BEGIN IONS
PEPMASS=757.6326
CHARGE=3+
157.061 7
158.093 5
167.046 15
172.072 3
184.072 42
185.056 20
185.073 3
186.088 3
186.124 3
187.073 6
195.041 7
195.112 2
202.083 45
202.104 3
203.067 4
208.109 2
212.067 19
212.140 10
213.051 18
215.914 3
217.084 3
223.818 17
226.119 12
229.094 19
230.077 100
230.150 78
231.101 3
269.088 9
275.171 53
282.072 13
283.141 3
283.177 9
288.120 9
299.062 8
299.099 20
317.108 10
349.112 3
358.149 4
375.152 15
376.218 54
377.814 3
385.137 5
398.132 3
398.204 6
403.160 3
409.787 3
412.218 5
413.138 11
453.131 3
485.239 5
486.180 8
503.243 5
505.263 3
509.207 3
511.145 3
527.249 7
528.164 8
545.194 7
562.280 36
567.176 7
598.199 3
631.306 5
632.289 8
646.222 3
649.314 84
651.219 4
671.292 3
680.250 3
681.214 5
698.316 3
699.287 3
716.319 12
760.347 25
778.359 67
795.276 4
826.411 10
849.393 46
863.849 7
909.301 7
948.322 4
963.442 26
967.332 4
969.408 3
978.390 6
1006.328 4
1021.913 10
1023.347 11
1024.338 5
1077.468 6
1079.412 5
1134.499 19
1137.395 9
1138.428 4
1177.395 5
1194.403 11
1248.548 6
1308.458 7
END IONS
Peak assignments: no assignments
Leading candidate: no confident match

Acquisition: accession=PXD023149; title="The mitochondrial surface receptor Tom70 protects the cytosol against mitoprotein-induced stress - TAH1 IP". Species of origin: Saccharomyces cerevisiae. Recorded for this sample: material: cell lysate; extract: GFP-Trap immunoprecipitate. Enzymatic digestion was performed using trypsin. Measured on Q Exactive HF. Where isotope peaks gave a fragment's charge, it was converted to its singly charged m/z.